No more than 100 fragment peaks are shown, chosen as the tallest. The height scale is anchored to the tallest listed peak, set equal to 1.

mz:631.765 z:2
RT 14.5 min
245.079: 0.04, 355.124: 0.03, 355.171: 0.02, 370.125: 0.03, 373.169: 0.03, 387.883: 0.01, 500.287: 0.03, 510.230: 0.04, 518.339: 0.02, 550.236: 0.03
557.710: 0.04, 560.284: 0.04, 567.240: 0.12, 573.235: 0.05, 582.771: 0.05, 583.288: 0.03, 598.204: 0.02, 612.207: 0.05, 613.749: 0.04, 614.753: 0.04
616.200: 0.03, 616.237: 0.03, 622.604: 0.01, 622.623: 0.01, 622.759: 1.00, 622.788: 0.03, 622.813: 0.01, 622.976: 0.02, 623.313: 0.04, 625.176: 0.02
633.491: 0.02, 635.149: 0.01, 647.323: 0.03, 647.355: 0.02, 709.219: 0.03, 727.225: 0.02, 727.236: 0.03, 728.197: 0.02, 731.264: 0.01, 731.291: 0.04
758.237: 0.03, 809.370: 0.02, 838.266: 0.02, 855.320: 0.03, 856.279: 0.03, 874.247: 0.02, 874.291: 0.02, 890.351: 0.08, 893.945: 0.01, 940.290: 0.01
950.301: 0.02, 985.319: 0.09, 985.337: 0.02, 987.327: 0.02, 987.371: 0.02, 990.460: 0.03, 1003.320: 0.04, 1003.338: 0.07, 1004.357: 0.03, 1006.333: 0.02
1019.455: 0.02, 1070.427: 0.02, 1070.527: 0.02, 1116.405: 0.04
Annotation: {"622.759": "prec-H2O^2", "567.240": "y8^2", "985.319": "b7-H2O", "890.351": "y6", "1003.338": "b7", "582.771": "prec-H3PO4^2", "1116.405": "b8", "245.079": "b2", "616.200": "b4", "373.169": "b3", "647.323": "y5", "856.279": "b6-H2O", "727.236": "b5-H2O", "874.291": "b6"}
Ranking:
#1 EDKY(+79.97)EEEIK, probability 0.99
Monoisotopic mass: 1261.5115 Da
Intensity explained: 56%
Bonds covered: 7 of 8
Neutral mass: 1261.515 Da
Order not shown by the fragments: none

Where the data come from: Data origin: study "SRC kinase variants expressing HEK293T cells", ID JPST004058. Organism(s): Homo sapiens. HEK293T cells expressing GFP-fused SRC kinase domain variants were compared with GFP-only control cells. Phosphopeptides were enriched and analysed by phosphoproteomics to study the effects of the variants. enzyme=trypsin.